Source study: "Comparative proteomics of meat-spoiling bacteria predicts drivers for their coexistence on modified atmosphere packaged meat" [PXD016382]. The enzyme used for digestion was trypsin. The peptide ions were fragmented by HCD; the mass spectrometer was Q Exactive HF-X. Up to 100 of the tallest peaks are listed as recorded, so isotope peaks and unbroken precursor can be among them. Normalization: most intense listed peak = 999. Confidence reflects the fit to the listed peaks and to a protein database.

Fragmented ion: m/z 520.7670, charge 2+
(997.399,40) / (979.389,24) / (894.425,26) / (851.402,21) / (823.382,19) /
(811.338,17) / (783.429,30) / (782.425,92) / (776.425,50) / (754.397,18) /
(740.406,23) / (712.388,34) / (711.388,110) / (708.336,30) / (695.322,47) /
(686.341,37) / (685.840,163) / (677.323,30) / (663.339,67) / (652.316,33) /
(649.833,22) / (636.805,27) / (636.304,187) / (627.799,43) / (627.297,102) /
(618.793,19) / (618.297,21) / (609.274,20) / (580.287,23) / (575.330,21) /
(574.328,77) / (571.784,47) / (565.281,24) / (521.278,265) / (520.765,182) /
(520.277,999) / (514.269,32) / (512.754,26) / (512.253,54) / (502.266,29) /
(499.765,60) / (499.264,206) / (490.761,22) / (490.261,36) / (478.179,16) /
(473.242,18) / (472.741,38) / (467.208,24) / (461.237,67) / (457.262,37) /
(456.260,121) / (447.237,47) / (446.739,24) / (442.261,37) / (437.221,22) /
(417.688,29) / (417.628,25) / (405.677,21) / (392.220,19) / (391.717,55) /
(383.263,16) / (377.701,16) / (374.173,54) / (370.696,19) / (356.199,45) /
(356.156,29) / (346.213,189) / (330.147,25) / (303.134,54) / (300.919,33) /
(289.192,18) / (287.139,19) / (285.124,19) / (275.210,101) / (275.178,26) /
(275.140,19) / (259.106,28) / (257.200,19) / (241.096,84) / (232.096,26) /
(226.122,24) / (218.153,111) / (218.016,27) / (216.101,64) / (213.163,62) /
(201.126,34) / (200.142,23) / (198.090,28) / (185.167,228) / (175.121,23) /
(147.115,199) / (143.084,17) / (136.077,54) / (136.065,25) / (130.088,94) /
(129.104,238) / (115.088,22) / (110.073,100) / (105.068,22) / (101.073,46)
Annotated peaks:
- y(1) +K, 147.115
- y(2) +A, 218.153
- y(3) +G, 275.178
- y(4) +A, 346.213
- y(5) +D, 461.237
- y(6) +L, 574.328
- y(7) +H, 711.388
- y(7) 2+, 356.199
- y(8) +A, 782.425
- y(8) 2+, 391.717
- b(2) +[Carbamyl]-SQ, 259.106
- b(3) +A, 330.147
- b(4) +H, 467.208
- b(5) +L, 580.287
- b(6) +D, 695.322
- b(8) +AG, 823.382
- b(9) +A, 894.425
- y(1)-H2O, 129.104
- y(1)-NH3, 130.088
- y(2)-H2O, 200.142
- y(2)-NH3, 201.126
- y(9)-H2O 2+, 446.739
- y(9)-NH3 2+, 447.237
- b(2)-H2O, 241.096
- p-NH3 2+, 512.253
- p 2+, 520.765
- AHLD internal, 437.221
- Imm-Q, 101.073
- Imm-H, 110.073
- y(8) 2+ 13C, 392.220
- p-NH3 2+ 13C, 512.754
- y(6) 13C, 575.330
- y(7) 13C, 712.388
- y(8) 13C, 783.429
First choice: [Carbamyl]-SQAHLDAGAK
Certainty: 85%
Formula: C42H69N15O16
Theoretical neutral mass: 1039.5047 Da
Intensity explained: 35%
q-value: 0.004
Order not fixed by the main ion series: S1-Q2